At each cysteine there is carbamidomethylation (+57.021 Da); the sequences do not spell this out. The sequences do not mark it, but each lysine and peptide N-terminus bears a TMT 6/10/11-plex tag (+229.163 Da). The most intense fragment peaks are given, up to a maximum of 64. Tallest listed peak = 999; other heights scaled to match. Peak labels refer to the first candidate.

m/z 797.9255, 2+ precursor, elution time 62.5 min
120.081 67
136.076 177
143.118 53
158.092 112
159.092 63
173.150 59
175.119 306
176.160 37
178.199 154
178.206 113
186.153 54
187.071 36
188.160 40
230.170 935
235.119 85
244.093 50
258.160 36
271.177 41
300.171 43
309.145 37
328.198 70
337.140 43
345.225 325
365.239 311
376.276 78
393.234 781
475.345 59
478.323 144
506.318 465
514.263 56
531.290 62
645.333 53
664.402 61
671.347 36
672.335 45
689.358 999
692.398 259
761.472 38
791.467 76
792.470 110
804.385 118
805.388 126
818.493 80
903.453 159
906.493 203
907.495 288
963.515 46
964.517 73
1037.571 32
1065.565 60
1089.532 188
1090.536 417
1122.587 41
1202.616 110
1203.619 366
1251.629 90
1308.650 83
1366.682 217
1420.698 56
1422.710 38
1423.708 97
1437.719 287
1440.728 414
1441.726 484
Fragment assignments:
  136.076 Y immonium
  158.092 y1-NH3
  159.092 W immonium
  175.119 y1
  187.071 int(GE)
  230.170 tag ion
  244.093 int(GEG)
  271.177 y2-NH3
  300.171 int(IW)
  328.198 y3-NH3
  345.225 y3
  365.239 a1
  393.234 b1
  478.323 a2
  506.318 b2
  514.263 y5-NH3
  531.290 y5
  664.402 a3
  671.347 y7-H2O
  672.335 y7-NH3
  689.358 y7
  692.398 b3
  791.467 b4
  804.385 y8
  903.453 y9
  906.493 b5
  963.515 b6
  1089.532 y10
  1202.616 y11
Leading candidate: YIWVDGTGEGLR (prob. 99%)
Mods: only the fixed ones | Precursor mass error: +0.7 ppm | Matched intensity: 59% | Protein: Glutamine synthetase (Glul, P15105) | Position in protein: 30-41 | Specificity: one end was not made by the enzyme | Order not shown by the fragments: G8-E9, G10-L11

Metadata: The material is from Mus musculus. Sample details: run type: fraction series; material: liver; genotype: Hlcs floxed; time: 24 h fasted; tmt mix: eGFP-injected control and iCre-injected Hlcs liver knockout; fraction: 5. The digesting enzyme was trypsin. Spectra were acquired by HCD fragmentation; the instrument was Orbitrap Fusion Lumos.